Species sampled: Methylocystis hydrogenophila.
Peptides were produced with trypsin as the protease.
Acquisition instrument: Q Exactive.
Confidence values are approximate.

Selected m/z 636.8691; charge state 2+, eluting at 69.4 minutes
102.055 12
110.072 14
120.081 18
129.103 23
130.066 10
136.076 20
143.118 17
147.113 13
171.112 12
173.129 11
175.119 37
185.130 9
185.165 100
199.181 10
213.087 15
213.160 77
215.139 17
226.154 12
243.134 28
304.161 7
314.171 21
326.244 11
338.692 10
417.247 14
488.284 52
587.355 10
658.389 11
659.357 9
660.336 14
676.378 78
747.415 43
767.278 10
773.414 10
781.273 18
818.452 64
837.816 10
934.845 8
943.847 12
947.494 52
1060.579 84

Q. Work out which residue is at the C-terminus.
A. R (arginine).

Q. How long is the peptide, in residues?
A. 11 residues.

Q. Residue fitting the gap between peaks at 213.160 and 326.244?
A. Subtraction gives 113.084, which matches the residue mass of leucine or isoleucine (L/I) (113.084).

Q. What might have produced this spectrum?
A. VILEAAPQYLR
Confidence: firm, 99%

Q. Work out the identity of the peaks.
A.
m/z 102.055: immonium E
m/z 136.076: immonium Y
m/z 175.119: y(1)+
m/z 185.165: a(2)+
m/z 213.160: b(2)+
m/z 215.139: int. LE-CO
m/z 243.134: int. LE
m/z 314.171: int. LEA
m/z 326.244: b(3)+
m/z 338.692: y(5)++
m/z 659.357: y(5)-NH3+
m/z 676.378: y(5)+
m/z 747.415: y(6)+
m/z 818.452: y(7)+
m/z 947.494: y(8)+
m/z 1060.579: y(9)+

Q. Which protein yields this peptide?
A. Acriflavine resistance protein B (LMG27198_06410, A0A9W6GRF5, Methylocystis echinoides), residues 749 to 759.